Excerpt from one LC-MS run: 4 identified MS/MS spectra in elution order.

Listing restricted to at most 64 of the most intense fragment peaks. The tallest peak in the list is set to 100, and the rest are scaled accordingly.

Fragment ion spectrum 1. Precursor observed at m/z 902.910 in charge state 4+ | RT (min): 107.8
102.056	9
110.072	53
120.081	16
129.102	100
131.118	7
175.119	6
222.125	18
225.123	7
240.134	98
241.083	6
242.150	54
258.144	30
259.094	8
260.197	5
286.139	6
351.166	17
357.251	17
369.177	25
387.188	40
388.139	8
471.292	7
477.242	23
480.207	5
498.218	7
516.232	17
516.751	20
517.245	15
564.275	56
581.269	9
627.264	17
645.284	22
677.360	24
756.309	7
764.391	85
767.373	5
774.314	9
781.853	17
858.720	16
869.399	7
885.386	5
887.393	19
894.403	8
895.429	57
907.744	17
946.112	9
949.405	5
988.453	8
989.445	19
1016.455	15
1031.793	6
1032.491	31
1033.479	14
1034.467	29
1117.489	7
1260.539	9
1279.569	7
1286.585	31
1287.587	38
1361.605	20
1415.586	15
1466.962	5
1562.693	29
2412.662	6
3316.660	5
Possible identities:
  EKEEEELFPESERPEMLSEQEHMSISGSSAR picked at isotope +1	good
Protein: Poly(U)-binding-splicing factor PUF60 (PUF60, Q9UHX1) | Protein positions: 418-448 | Order not shown by the fragments: E1-K2, P9-R13, P14-Q20, G27-A30
Peak assignments:
a(1)	102.056
Imm-H	110.072
Imm-F	120.081
y(1)	175.119
b(2)-H2O	240.134
internal EE-H2O	241.083
b(2)	258.144
internal EE	259.094
b(3)-H2O	369.177
b(3)	387.188
y(5)	477.242
b(4)-H2O	498.218
b(4)	516.232
y(10)++	516.751
y(6)	564.275
y(11)++	581.269
b(5)-H2O	627.264
b(5)	645.284
y(7)	677.360
b(6)-H2O	756.309
y(8)	764.391
b(6)	774.314
y(23)+++	858.720
b(7)-H2O	869.399
b(7)	887.393
y(9)	895.429
y(24)+++	907.744
y(18)++	988.453
b(8)-H2O	1016.455
y(10)	1032.491
b(8)	1034.467
y(29)+++	1117.489
b(21)-H2O++	1279.569
y(23)++	1287.587

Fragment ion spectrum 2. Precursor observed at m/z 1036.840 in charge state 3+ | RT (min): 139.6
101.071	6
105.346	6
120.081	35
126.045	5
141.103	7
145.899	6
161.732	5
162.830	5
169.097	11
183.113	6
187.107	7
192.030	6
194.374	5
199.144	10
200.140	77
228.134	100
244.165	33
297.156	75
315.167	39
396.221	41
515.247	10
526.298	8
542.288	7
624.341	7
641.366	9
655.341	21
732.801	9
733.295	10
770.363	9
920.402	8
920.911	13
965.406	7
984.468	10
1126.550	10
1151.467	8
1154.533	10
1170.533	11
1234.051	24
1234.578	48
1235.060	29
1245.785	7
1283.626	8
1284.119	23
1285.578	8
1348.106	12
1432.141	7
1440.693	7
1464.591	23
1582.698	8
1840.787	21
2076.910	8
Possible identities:
  NLSVQVSEANLIGTGTSEHWVDDEGPQPK picked at isotope +1	good
Protein: Neurogenic locus notch homolog protein 2 (NOTCH2, Q04721) | Protein positions: 1739-1767 | Order not shown by the fragments: N1-L2, V4-Q5, S7-I12, G13-H19, V21-D22, G25-Q27, P28-K29
Peak assignments:
Imm-Q	101.071
internal SV-H2O	169.097
internal SV	187.107
a(2)	200.140
b(2)	228.134
y(2)	244.165
b(3)-H2O	297.156
b(3)	315.167
b(4)-H2O	396.221
y(5)	526.298
b(5)	542.288
b(6)-NH3	624.341
b(6)	641.366
y(6)	655.341
y(7)	770.363
y(17)++	920.402
y(17)++ 13C	920.911
y(9)	984.468
y(10)	1170.533
y(23)++	1234.051
y(24)++	1283.626
y(24)++ 13C	1284.119
y(27)++	1440.693

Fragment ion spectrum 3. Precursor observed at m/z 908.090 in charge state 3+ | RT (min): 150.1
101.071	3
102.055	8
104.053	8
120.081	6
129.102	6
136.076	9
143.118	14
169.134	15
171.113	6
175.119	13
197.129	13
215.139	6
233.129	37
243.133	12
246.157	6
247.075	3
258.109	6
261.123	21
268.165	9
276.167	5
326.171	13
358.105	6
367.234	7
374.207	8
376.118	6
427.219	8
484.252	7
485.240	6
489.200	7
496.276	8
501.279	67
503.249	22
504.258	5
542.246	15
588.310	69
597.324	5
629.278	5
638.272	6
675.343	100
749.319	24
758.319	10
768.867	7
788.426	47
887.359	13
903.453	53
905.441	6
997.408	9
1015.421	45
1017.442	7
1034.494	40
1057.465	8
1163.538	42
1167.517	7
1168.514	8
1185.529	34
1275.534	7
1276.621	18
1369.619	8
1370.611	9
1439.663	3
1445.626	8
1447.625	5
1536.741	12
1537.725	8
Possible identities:
  GIPVETDSEEQPYLEMDLSSPQTR picked at isotope +1	good
Protein: Caspase-8 (CASP8, Q14790) | Protein positions: 368-391 | Order not shown by the fragments: G1-I2, D7-E10, P12-Y13, P21-Q22
Peak assignments:
Imm-Q	101.071
Imm-E	102.055
Imm-M	104.053
Imm-Y	136.076
a(2)	143.118
internal PV-CO	169.134
b(2)	171.113
y(1)	175.119
internal PV	197.129
internal LE-CO	215.139
internal PY-CO	233.129
internal LE	243.133
internal MD	247.075
internal EQ	258.109
internal PY	261.123
b(3)	268.165
y(2)	276.167
internal PVE	326.171
internal EMD-H2O	358.105
b(4)	367.234
internal PYL	374.207
internal EMD	376.118
internal PVET	427.219
y(4)-NH3	484.252
internal LEMD	489.200
b(5)	496.276
y(4)	501.279
internal PYLE	503.249
internal PVETD	542.246
y(5)	588.310
b(6)	597.324
internal PVETDS	629.278
y(6)	675.343
internal PYLEMD	749.319
y(13)++	768.867
y(7)	788.426
y(8)	903.453
y(9)	1034.494
b(10)	1057.465
y(10)	1163.538
b(11)-H2O	1167.517
b(11)-H2O 13C	1168.514
b(11)	1185.529
y(11)	1276.621
y(13)	1536.741

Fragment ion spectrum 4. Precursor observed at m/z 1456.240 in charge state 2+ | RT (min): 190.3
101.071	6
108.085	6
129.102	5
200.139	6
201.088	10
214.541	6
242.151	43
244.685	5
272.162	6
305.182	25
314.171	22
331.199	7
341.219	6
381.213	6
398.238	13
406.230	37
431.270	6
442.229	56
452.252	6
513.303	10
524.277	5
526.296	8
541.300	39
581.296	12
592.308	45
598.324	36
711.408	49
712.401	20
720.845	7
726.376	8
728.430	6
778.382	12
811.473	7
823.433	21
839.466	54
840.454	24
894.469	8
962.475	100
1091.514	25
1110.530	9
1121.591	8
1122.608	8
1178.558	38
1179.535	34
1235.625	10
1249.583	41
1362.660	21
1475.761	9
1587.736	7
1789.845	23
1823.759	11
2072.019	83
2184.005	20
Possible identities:
  AEIQVGLQPGQGEQLLASEPSWWTTGK picked at isotope +1	good
Protein: Damage-control phosphatase ARMT1 (ARMT1, Q9H993) | Protein positions: 405-431 | Order not shown by the fragments: A1-E2, P9-Q11, G12-Q14, P20-S21, T25-K27
Peak assignments:
Imm-Q	101.071
y(1)-H2O	129.102
b(2)	201.088
internal IQ	242.151
internal LAS	272.162
y(3)	305.182
b(3)	314.171
internal IQV	341.219
internal IQVG	398.238
y(4)	406.230
b(4)	442.229
a(5)	513.303
b(5)-NH3	524.277
b(5)	541.300
b(6)-NH3	581.296
y(5)	592.308
b(6)	598.324
b(7)	711.408
y(6)	778.382
a(8)	811.473
b(8)	839.466
y(8)	962.475
y(9)	1091.514
b(11)	1121.591
y(10)	1178.558
y(11)	1249.583
y(12)	1362.660
y(13)	1475.761
y(16)	1789.845
y(19)	2072.019

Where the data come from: The sample comes from Homo sapiens. Protein cleavage by trypsin. Note that fragmentation was by HCD.